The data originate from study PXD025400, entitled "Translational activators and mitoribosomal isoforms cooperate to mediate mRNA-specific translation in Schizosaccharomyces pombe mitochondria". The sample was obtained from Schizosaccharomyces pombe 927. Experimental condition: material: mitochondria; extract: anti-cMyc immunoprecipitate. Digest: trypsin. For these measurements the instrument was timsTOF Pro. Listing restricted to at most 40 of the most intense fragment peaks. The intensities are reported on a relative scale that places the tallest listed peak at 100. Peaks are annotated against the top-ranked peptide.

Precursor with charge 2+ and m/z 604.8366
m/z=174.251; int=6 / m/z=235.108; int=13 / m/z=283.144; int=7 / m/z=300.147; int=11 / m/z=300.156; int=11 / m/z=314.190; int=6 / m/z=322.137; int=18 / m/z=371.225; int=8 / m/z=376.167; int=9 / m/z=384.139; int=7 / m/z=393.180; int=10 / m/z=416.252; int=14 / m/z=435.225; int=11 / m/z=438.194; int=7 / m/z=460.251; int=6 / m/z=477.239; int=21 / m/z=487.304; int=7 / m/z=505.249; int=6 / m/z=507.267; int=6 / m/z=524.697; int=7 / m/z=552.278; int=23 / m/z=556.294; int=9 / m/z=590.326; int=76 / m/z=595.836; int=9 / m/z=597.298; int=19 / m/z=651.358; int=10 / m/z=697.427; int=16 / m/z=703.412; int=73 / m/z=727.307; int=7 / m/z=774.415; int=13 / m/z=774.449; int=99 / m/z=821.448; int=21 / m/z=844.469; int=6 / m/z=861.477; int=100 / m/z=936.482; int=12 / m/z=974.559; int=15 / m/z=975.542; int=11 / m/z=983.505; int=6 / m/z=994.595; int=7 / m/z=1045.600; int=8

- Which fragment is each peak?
  235.108 b2
435.225 b4
477.239 y4
590.326 y5
595.836 prec-H2O(2+)
703.412 y6
774.449 y7
861.477 y8
974.559 y9
1045.600 y10

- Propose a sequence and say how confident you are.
  1. YALSAILSNTR, very strong

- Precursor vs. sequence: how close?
  Against the calculated m/z of 604.8353, the error is +2.1 ppm.

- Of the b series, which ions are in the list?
  b2 and b4.